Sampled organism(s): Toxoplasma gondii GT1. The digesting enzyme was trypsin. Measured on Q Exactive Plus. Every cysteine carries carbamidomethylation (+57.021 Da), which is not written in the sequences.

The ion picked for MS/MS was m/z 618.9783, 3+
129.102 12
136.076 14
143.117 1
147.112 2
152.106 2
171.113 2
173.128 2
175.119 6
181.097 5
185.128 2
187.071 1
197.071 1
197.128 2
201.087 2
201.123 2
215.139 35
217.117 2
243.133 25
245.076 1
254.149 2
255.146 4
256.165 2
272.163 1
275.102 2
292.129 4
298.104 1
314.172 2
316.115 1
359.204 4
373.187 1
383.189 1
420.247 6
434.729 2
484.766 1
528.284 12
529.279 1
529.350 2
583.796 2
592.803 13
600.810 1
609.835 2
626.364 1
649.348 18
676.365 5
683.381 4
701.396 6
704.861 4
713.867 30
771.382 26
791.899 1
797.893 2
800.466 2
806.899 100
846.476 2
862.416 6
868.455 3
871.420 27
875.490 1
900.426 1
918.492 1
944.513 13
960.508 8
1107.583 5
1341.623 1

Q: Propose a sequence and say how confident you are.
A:
1. LEADELESERGPAVSPR	firm, 99%

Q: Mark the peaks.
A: int AV-CO (143.117); int AV (171.113); y1 (175.119); int AD (187.071); int EA (201.087); a2 (215.139); b2 (243.133); int DE (245.076); y2-NH3 (255.146); int EAD-H2O (298.104); b3 (314.172); int EAD (316.115); y3 (359.204); y8^2 (420.247); y9^2 (484.766); y10^2 (528.284); y11-H2O^2 (583.796); y11^2 (592.803); y6 (626.364); y12^2 (649.348); y7 (683.381); y13-H2O^2 (704.861); y13^2 (713.867); y14^2 (771.382); y15-H2O^2 (797.893); y15^2 (806.899); y16-H2O^2 (862.416); y16^2 (871.420)

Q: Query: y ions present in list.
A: y1, y3, y6, y7, y8, y9, y10, y11, y12, y13, y14, y15 and y16.

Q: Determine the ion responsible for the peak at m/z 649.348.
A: The signal at m/z 649.348 is annotated y12^2: the last 12 residues (LESERGPAVSPR), charge 2+.

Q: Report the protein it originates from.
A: MAG1 protein (MAG1, S7V482), residues 231 to 247.

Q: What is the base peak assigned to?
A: At m/z 806.899: y15^2, corresponding to the last 15 residues (ADELESERGPAVSPR), charge 2+.